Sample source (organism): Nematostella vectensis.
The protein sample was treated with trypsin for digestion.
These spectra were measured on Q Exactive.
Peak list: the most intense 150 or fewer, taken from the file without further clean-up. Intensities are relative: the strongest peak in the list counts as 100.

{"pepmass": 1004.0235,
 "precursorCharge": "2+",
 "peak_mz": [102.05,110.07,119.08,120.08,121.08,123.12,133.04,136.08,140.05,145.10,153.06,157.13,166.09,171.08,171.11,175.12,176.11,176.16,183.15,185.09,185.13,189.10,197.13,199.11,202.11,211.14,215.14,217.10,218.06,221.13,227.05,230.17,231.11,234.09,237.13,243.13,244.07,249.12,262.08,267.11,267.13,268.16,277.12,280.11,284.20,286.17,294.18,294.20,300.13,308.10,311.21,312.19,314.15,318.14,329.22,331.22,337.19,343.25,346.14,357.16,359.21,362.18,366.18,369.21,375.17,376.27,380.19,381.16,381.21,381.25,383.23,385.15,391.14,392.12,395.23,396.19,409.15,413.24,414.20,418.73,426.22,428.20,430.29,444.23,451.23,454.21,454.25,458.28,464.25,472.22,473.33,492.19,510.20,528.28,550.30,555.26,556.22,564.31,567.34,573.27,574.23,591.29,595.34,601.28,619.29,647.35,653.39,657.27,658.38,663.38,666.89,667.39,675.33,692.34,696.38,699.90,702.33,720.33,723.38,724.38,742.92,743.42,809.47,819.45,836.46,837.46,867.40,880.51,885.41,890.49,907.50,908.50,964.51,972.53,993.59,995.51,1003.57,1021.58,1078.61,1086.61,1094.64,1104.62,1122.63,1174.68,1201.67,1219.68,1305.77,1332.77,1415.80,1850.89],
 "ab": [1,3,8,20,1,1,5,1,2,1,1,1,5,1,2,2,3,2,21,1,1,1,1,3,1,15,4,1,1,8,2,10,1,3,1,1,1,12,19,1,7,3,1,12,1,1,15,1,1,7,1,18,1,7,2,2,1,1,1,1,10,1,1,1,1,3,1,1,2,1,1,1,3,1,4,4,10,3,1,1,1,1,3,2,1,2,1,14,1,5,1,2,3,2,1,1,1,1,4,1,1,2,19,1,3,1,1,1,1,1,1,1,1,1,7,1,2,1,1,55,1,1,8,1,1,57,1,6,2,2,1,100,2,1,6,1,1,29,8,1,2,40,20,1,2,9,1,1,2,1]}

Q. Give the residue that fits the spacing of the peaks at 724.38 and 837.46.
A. A difference of 113.08 is observed; it matches leucine or isoleucine (L/I), residue mass 113.08.

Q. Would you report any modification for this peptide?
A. Yes. Mods: a TMT 6/10/11-plex tag on the N-terminus and carbamidomethylation on C12.

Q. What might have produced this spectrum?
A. [TMT6plex]-EVHELAITPITC[Carbamidomethyl]FTF
Match probability: 99%

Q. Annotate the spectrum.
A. 166.09: y1, 267.13: y2, 414.20: y3, 574.23: y4, 885.41: y7, 359.21: b1, 458.28: b2, 595.34: b3, 724.38: b4, 837.46: b5, 908.50: b6, 1021.58: b7, 1122.63: b8, 1219.68: b9, 1332.77: b10, 666.89: b10++, 249.12: y2-H2O, 396.19: y3-H2O, 556.22: y4-H2O, 657.27: y5-H2O, 867.40: y7-H2O, 819.45: b5-H2O, 890.49: b6-H2O, 1104.62: b8-H2O, 1201.67: b9-H2O, 1415.80: b11-H2O, 331.22: a1, 430.29: a2, 567.34: a3, 696.38: a4, 809.47: a5, 880.51: a6, 993.59: a7, 1094.64: a8, 995.51: precursor-NH3++, 157.13: internal LA-CO, 171.11: internal TP-CO, 183.15: internal PI-CO, 185.13: internal LA, 197.13: internal IT-H2O, 199.11: internal TP, 211.14: internal PI, 215.14: internal IT, 234.09: internal TC[Carbamidomethyl]-CO, 237.13: internal VH, 243.13: internal EL, 244.07: internal TC[Carbamidomethyl]-H2O, 262.08: internal TC[Carbamidomethyl], 267.11: internal HE, 268.16: internal AIT-H2O, 280.11: internal C[Carbamidomethyl]F-CO, 286.17: internal AIT, 294.18: internal ITP-H2O, 308.10: internal C[Carbamidomethyl]F, 312.19: internal ITP, 357.16: internal ITC[Carbamidomethyl]-H2O, 362.18: internal HEL-H2O, 366.18: internal VHE, 375.17: internal ITC[Carbamidomethyl], 380.19: internal HEL, 383.23: internal AITP, 391.14: internal TC[Carbamidomethyl]F-H2O, 409.15: internal TC[Carbamidomethyl]F, 413.24: internal TPIT, 451.23: internal HELA, 472.22: internal PITC[Carbamidomethyl], 510.20: internal TC[Carbamidomethyl]FT, 619.29: internal PITC[Carbamidomethyl]F, 720.33: internal PITC[Carbamidomethyl]FT, 102.05: imm. E, 110.07: imm. H, 120.08: imm. F, 133.04: imm. C(cam), 230.17: tag ion, 121.08: imm. F isotope

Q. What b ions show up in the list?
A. b1, b2, b3, b4, b5, b6, b7, b8, b9 and b10.

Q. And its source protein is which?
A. Actin-related protein 2/3 complex subunit (NEMVEDRAFT_v1g236117, A7SZA7), residues 5 to 19.

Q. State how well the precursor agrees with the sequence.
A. Theoretical m/z = 1004.0266, thus error = -3.1 ppm.

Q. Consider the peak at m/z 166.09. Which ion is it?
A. At m/z 166.09 the ion is y1, which denotes the last residue (F), charge 1+.